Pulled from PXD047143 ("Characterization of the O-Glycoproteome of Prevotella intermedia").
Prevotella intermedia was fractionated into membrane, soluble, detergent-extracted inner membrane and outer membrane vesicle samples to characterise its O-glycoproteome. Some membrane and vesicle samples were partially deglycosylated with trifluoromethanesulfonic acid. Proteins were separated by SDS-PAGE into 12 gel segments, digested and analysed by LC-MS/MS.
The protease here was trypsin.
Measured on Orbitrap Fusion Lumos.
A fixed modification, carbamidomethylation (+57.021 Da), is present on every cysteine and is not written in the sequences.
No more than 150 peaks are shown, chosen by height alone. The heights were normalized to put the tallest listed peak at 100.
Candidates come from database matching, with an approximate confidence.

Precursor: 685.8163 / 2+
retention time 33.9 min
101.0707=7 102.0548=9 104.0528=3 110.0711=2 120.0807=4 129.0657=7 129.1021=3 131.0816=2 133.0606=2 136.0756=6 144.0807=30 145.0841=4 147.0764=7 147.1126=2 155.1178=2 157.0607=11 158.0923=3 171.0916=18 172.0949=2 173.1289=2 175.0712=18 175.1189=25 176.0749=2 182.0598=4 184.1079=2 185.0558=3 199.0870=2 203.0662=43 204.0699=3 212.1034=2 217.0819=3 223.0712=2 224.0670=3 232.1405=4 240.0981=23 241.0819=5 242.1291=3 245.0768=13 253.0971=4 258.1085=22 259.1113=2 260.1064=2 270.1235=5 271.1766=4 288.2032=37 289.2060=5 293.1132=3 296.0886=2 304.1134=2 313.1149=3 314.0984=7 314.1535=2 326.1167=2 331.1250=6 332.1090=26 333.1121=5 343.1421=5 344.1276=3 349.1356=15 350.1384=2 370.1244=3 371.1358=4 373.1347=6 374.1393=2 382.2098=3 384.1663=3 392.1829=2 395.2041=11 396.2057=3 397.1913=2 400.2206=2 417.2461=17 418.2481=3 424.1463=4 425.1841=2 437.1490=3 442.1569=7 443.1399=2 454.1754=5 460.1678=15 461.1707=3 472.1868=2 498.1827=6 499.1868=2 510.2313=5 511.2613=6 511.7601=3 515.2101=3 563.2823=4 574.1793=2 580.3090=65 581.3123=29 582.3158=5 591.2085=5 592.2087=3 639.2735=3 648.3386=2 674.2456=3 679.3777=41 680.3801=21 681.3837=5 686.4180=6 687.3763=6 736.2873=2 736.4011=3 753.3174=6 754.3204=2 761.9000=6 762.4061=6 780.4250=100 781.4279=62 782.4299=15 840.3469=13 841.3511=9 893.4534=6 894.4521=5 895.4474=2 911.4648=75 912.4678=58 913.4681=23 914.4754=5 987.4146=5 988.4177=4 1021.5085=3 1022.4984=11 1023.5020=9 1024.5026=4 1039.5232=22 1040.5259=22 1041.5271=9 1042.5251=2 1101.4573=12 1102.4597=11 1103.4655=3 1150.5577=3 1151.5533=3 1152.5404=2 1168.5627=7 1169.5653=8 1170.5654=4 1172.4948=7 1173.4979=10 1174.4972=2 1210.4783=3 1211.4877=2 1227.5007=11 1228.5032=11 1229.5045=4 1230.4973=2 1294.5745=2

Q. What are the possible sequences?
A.
* SDEQMTVYEIR	0.99

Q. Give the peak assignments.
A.
mz,ion
101.0707,immonium Q
102.0548,immonium E
104.0528,immonium M
136.0756,immonium Y
158.0923,y1-NH3
175.0712,a2
175.1189,y1
176.0749,a2 isotope
185.0558,b2-H2O
203.0662,b2
204.0699,b2 isotope
217.0819,int. DE-CO
240.0981,int. EQ-H2O
245.0768,int. DE
258.1085,int. EQ
259.1113,int. EQ isotope
260.1064,int. QM
271.1766,y2-NH3
288.2032,y2
289.2060,y2 isotope
293.1132,int. YE
304.1134,a3
314.0984,b3-H2O
332.1090,b3
333.1121,b3 isotope
373.1347,int. DEQ
374.1393,int. DEQ isotope
392.1829,int. VYE
400.2206,y3-NH3
417.2461,y3
418.2481,y3 isotope
442.1569,b4-H2O
443.1399,b4-NH3
460.1678,b4
461.1707,b4 isotope
511.2613,y8-H2O(2+)
511.7601,y8-H2O(2+) isotope
563.2823,y4-NH3
574.1793,b5-NH3
580.3090,y4
581.3123,y4 isotope
582.3158,y4 2nd isotope
591.2085,b5
592.2087,b5 isotope
674.2456,b6-H2O
679.3777,y5
680.3801,y5 isotope
681.3837,y5 2nd isotope
780.4250,y6
781.4279,y6 isotope
782.4299,y6 2nd isotope
893.4534,y7-H2O
894.4521,y7-H2O isotope
895.4474,y7-H2O 2nd isotope
911.4648,y7
912.4678,y7 isotope
913.4681,y7 2nd isotope
914.4754,y7 3rd isotope
1021.5085,y8-H2O
1022.4984,y8-NH3
1023.5020,y8-NH3 isotope
1024.5026,y8-NH3 2nd isotope
1039.5232,y8
1040.5259,y8 isotope
1041.5271,y8 2nd isotope
1042.5251,y8 3rd isotope
1150.5577,y9-H2O
1151.5533,y9-H2O isotope
1168.5627,y9
1169.5653,y9 isotope
1170.5654,y9 2nd isotope

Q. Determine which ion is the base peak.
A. That's y6 at m/z 780.4250, in other words the last 6 residues (TVYEIR), charge 1+.

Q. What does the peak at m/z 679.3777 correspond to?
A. It is y5 at m/z 679.3777: the last 5 residues (VYEIR), charge 1+.

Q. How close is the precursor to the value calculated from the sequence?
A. A theoretical m/z of 685.8165 puts the error at -0.2 ppm.

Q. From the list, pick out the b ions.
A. b2, b3, b4 and b5.